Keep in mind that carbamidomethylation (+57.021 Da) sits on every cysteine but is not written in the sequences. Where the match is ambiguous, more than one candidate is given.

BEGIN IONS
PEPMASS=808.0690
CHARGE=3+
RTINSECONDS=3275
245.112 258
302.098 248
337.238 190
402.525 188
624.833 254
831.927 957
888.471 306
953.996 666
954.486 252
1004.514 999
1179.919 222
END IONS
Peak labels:
y_11^2: 624.833
y_15^2: 831.927
y_16^2 +I: 888.471
y_17^2 +M: 953.996
y_18^2 +T: 1004.514
b_3 +DDA: 302.098
Putative IDs:
1. DDALTMIGELDAVLTDGFVDRR [90%]
Elemental formula: C103H168N28O37S
Source protein: Cysteine--tRNA ligase (cysS1, A0A0D8FWK9)
Taxon: Ferrimicrobium acidiphilum
Precursor neutral mass: 2421.185 Da
Stretches of unproven order: D1-A3, G8-D11, A12-R22

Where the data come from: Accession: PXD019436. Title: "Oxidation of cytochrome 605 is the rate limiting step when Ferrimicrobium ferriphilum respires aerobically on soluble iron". Species of origin: Ferrimicrobium acidiphilum DSM 19497. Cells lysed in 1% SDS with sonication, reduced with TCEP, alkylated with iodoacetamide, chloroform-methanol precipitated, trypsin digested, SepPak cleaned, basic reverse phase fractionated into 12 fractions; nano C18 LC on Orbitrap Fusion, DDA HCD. Sample conditions: strain: DSM 19497; material: cells. Enzyme: trypsin. Instrument: Orbitrap Fusion, HCD.